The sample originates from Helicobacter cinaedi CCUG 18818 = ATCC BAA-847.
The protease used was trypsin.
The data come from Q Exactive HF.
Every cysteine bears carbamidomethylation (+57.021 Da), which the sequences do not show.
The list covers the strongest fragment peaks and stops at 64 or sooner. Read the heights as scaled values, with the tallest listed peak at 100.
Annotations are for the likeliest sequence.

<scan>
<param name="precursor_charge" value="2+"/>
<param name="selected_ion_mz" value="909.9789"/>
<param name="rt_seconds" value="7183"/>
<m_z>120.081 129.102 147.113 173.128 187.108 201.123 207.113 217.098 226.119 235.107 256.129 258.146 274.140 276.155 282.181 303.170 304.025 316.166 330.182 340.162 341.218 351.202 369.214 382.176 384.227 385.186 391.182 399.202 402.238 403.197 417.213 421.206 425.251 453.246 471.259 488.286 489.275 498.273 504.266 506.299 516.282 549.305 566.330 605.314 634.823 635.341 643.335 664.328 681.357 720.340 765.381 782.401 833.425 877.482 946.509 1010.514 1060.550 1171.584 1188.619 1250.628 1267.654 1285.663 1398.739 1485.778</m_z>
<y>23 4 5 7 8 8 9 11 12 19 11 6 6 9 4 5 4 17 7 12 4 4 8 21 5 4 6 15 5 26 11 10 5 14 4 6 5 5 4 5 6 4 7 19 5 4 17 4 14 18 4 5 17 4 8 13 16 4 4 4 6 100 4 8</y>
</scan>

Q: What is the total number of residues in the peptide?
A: 16 amino acid residues.

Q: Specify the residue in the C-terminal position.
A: K (lysine).

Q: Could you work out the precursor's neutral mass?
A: 1817.943 Da, obtained as 2 × (m/z − 1.00728).

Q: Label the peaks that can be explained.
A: 147.113 (y1) | 276.155 (y2) | 391.182 (y3) | 504.266 (y4) | 605.314 (y5) | 720.340 (y6) | 833.425 (y7) | 946.509 (y8) | 1060.550 (y9) | 1188.619 (y10) | 1285.663 (y11) | 643.335 (y11^2) | 1398.739 (y12) | 1485.778 (y13) | 235.107 (b2) | 421.206 (b4) | 129.102 (y1-H2O) | 258.146 (y2-H2O) | 1171.584 (y10-NH3) | 1267.654 (y11-H2O) | 634.823 (y11-NH3^2) | 217.098 (b2-H2O) | 316.166 (b3-H2O) | 403.197 (b4-H2O) | 516.282 (b5-H2O) | 207.113 (a2) | 173.128 (internal SL-CO) | 187.108 (internal SV) | 201.123 (internal SL) | 226.119 (internal PQ) | 256.129 (internal SVS-H2O) | 274.140 (internal SVS) | 340.162 (internal PQN) | 341.218 (internal NLL) | 453.246 (internal LPQN) | 566.330 (internal PQNLL) | 681.357 (internal PQNLLD) | 120.081 (imm F)

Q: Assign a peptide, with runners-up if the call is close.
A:
* FSVSLPQNLLDTLDEK (prob. 0.99)